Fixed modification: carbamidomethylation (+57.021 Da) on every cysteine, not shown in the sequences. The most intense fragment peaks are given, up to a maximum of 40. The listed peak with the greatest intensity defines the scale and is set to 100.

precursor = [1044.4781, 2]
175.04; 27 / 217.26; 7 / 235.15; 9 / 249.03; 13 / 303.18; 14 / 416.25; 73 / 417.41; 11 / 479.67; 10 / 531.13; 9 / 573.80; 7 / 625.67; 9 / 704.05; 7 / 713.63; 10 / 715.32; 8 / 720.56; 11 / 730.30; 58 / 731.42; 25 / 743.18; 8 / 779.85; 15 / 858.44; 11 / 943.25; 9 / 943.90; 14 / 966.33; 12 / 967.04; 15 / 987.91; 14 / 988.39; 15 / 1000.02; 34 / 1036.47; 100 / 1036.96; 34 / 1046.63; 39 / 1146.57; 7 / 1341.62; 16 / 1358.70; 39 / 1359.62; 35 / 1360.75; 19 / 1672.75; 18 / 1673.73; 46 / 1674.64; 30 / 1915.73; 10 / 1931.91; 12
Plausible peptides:
1) RHICFSGQCPDQADLQR, confident, 99%
Modifications: only the fixed ones | Elemental formula: C85H134N30O28S2 | Mass error: -0.4 ppm | Share of listed intensity explained: 43% | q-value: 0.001
Assigned peaks:
175.04; 27 <y1> / 217.26; 7 <unassigned> / 235.15; 9 <unassigned> / 249.03; 13 <unassigned> / 303.18; 14 <y2> / 416.25; 73 <y3> / 417.41; 11 <y3 isotope> / 479.67; 10 <unassigned> / 531.13; 9 <y4> / 573.80; 7 <b9²⁺> / 625.67; 9 <unassigned> / 704.05; 7 <unassigned> / 713.63; 10 <unassigned> / 715.32; 8 <unassigned> / 720.56; 11 <unassigned> / 730.30; 58 <y6> / 731.42; 25 <y6 isotope> / 743.18; 8 <unassigned> / 779.85; 15 <unassigned> / 858.44; 11 <b7> / 943.25; 9 <unassigned> / 943.90; 14 <unassigned> / 966.33; 12 <y16²⁺> / 967.04; 15 <unassigned> / 987.91; 14 <unassigned> / 988.39; 15 <unassigned> / 1000.02; 34 <unassigned> / 1036.47; 100 <unassigned> / 1036.96; 34 <unassigned> / 1046.63; 39 <unassigned> / 1146.57; 7 <b9> / 1341.62; 16 <b11-NH3> / 1358.70; 39 <b11> / 1359.62; 35 <b11 isotope> / 1360.75; 19 <unassigned> / 1672.75; 18 <b14> / 1673.73; 46 <unassigned> / 1674.64; 30 <unassigned> / 1915.73; 10 <unassigned> / 1931.91; 12 <y16>

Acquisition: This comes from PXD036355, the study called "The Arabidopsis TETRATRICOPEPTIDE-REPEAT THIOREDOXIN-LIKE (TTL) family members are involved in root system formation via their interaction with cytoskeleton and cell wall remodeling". Sample from Arabidopsis thaliana. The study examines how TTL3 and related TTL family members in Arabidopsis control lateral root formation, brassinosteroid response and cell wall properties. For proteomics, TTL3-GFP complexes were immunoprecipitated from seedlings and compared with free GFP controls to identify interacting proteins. The sample: material: seedlings (2-week-old); extract: anti-GFP immunoprecipitate. The digestion used trypsin. MS used: Orbitrap Fusion. Fragment tolerance: 0.5 m/z.